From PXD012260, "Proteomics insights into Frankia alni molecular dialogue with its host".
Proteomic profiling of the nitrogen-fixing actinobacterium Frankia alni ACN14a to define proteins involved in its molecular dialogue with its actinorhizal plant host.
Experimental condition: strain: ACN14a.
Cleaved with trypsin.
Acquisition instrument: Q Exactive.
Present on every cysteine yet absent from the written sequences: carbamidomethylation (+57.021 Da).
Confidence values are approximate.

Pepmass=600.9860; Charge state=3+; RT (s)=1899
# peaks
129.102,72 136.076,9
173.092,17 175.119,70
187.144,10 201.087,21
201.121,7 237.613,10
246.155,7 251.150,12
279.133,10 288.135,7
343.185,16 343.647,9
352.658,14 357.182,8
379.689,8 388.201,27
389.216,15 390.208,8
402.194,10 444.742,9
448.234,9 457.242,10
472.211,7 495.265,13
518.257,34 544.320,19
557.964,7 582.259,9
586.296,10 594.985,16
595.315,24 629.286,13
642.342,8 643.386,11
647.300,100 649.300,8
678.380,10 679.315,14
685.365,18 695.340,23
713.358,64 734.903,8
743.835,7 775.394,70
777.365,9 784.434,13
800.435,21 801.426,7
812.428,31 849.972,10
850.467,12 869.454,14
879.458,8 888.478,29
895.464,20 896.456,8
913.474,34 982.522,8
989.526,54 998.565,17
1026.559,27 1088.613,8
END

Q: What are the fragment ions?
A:
- y1, 175.119
- y3, 389.216
- y4, 518.257
- y5, 647.300
- y6, 775.394
- y6^2+, 388.201
- y7, 888.478
- y7^2+, 444.742
- y8, 989.526
- y8^2+, 495.265
- b2, 201.087
- b4, 472.211
- b6, 713.358
- b7, 812.428
- b8, 913.474
- b8^2+, 457.242
- b9, 1026.559
- y5-18, 629.286
- y6-17^2+, 379.689
- b5-18, 582.259
- b6-18, 695.340
- b8-18, 895.464
- b8-18^2+, 448.234
- a2, 173.092
- a6, 685.365
- a7, 784.434
- a9, 998.565
- prec-18^3+, 594.985
- prec-17^3+, 595.315
- int(VT), 201.121

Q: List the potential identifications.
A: EARDQIVTLKEEVDR
Assignment confidence: near certain
Close rivals: none in contention

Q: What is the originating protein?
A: Proteasome-associated ATPase (arc, Q0RLU1), residues 89 to 103.